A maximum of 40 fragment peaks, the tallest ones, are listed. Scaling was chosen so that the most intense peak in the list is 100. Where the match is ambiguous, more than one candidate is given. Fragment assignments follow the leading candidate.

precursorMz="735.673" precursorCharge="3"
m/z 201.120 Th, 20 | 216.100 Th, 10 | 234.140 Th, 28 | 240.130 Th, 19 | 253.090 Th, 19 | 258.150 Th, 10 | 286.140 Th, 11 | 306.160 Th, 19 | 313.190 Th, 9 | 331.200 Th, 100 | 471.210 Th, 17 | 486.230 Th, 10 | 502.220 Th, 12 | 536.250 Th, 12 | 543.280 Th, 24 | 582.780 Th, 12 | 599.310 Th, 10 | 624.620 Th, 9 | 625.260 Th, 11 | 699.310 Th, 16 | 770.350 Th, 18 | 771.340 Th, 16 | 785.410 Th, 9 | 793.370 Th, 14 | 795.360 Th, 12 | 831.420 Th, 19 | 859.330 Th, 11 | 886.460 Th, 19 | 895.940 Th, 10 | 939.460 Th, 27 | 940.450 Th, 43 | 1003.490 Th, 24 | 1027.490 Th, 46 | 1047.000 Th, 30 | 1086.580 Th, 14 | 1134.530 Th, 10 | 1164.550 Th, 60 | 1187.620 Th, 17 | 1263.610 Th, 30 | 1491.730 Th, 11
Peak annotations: y(3) +PSK 331.200 | y(5) +PD 543.280 | y(7) +SY 793.370 | y(8) +F 940.450 | y(10) +GH 1134.530 | b(3) +FWH 471.210 | b(7) 859.330 | b(9)²⁺ +VL 536.250 | y(3)-H2O 313.190 | a(2) 306.160 | int(DAV) 286.140
Interpretation: FWHDSDAVLGHFSYPDPSK
P(correct): 0.90
PTMs: none
Monoisotopic mass: 2203.9963 Da
Organism: Rattus norvegicus

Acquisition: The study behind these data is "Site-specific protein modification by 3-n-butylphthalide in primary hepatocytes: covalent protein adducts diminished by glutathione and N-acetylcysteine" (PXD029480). Derived from Rattus norvegicus. Protease used: trypsin. The instrument was Q Exactive HF-X.